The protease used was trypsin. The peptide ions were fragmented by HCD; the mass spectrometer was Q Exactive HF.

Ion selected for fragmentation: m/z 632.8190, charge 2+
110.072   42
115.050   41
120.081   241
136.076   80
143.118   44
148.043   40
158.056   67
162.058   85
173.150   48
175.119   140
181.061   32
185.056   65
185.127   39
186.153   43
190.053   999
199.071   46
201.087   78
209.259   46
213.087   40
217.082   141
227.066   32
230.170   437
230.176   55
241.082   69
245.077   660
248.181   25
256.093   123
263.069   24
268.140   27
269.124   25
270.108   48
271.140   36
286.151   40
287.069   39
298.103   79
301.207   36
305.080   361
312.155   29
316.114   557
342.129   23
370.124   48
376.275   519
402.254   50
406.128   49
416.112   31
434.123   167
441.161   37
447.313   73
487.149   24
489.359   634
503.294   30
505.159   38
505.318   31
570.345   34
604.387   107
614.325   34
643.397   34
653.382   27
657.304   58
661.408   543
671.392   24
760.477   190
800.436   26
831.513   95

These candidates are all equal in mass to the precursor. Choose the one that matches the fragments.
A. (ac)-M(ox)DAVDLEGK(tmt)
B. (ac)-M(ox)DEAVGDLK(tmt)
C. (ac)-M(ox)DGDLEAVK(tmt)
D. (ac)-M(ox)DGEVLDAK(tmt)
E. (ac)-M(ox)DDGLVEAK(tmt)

Answer B: (ac)-M(ox)DEAVGDLK(tmt).

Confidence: 0.99
Ion assignments:
162.058 a1
190.053 b1
201.087 internal-EA
217.082 internal-DE-CO
227.066 internal-DE-H2O
230.170 cleaved tag
241.082 b2-CH4SO
245.077 internal-DE
287.069 b2-H2O
298.103 internal-DEA-H2O
305.080 b2
316.114 internal-DEA
370.124 b3-CH4SO
376.275 y1
406.128 a3
416.112 b3-H2O
434.123 b3
441.161 b4-CH4SO
487.149 b4-H2O
489.359 y2
505.159 b4
604.387 y3
643.397 y4-H2O
661.408 y4
760.477 y5
831.513 y6